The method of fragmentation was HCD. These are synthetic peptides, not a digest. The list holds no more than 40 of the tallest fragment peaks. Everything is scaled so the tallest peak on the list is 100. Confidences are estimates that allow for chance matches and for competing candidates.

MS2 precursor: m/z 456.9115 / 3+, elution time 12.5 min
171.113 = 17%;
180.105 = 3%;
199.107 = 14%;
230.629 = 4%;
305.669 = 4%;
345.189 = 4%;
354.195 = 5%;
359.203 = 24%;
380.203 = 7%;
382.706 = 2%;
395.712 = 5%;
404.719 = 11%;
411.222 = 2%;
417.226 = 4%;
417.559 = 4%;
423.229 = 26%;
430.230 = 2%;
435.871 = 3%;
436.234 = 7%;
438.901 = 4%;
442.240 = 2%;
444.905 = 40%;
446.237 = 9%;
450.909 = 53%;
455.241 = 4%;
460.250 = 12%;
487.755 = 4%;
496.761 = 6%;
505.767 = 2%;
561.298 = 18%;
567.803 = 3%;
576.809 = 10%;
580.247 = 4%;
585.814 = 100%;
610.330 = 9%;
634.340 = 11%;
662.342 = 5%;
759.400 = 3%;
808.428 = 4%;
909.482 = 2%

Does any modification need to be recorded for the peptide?
Modifications to report: none.

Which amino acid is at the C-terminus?
Arginine (R).

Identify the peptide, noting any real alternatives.
TPPRASPTTTPSR (firm, 99%)

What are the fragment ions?
171.11: a_2
180.11: y_3++
199.11: b_2
230.63: y_4++
305.67: b_6++
345.19: b_7-H2O++
354.20: b_7++
359.20: y_3
380.20: y_7++
395.71: b_8-H2O++
404.72: b_8++
423.23: y_12+++
442.24: y_4-H2O
446.24: b_9-H2O++
450.91: precursor-H2O+++
455.24: b_9++
460.25: y_4
496.76: b_10-H2O++
505.77: b_10++
561.30: y_5
576.81: y_11-H2O++
585.81: y_11++
610.33: b_6
634.34: y_12++
662.34: y_6
759.40: y_7
808.43: b_8
909.48: b_9